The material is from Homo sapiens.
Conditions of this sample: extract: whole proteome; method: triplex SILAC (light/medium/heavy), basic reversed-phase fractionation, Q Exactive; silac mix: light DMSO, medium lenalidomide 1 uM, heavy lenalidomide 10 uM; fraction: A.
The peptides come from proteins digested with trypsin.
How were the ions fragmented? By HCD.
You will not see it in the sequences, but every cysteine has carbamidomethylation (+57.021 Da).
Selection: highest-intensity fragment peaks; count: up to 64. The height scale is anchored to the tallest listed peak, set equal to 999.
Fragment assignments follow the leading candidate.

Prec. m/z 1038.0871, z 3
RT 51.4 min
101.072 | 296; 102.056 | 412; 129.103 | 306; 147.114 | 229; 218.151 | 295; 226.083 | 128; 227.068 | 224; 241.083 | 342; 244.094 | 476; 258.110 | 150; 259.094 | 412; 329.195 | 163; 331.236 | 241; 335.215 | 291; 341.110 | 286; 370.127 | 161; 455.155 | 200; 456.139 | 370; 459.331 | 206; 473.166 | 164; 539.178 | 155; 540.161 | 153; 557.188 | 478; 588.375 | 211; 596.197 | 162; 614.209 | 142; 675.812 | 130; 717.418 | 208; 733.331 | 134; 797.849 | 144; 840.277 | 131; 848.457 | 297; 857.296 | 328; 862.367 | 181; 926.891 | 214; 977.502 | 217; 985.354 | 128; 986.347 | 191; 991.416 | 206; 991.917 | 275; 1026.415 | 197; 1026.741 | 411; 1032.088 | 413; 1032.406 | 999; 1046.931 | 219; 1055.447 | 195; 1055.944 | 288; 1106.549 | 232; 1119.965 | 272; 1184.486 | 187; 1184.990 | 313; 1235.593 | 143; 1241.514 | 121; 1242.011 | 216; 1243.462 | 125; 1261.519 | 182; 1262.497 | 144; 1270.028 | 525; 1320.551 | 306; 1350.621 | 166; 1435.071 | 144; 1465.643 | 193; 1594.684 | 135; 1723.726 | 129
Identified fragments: 101.072 -> a1 | 102.056 -> imm. E | 129.103 -> y1-H2O | 147.114 -> y1 | 218.151 -> y2 | 226.083 -> b2-H2O | 227.068 -> b2-NH3 | 241.083 -> internal-EE-H2O | 244.094 -> b2 | 258.110 -> internal-EQ | 259.094 -> internal-EE | 331.236 -> y3 | 341.110 -> b3-NH3 | 455.155 -> b4-H2O | 456.139 -> b4-NH3 | 459.331 -> y4 | 473.166 -> b4 | 557.188 -> b5-NH3 | 588.375 -> y5 | 614.209 -> b6-NH3 | 675.812 -> y11++ | 717.418 -> y6 | 733.331 -> y12++ | 797.849 -> y13++ | 848.457 -> y7 | 857.296 -> b8-NH3 | 862.367 -> y14++ | 926.891 -> y15++ | 977.502 -> y8 | 985.354 -> b9-H2O | 986.347 -> b9-NH3 | 991.416 -> y16++ | 991.917 -> y16++ 13C | 1032.088 -> precursor-H2O+++ | 1032.406 -> precursor-NH3+++ | 1046.931 -> y17-NH3++ | 1055.447 -> y17++ | 1055.944 -> y17++ 13C | 1106.549 -> y9 | 1119.965 -> y18++ | 1184.486 -> y19++ | 1184.990 -> y19++ 13C | 1235.593 -> y10 | 1241.514 -> y20++ | 1242.011 -> y20++ 13C | 1261.519 -> y21-NH3++ | 1270.028 -> y21++ | 1320.551 -> y22++ | 1350.621 -> y11 | 1435.071 -> y24++ | 1465.643 -> y12 | 1594.684 -> y13 | 1723.726 -> y14
Assignment: QDNDTGNEEQEEEEDDEEEMEEKLAK (prob. 99%)
Error: +9.3 ppm | Explained intensity: 87% | Cleavages seen: 23 of 25 | Measured neutral mass: 3111.239 Da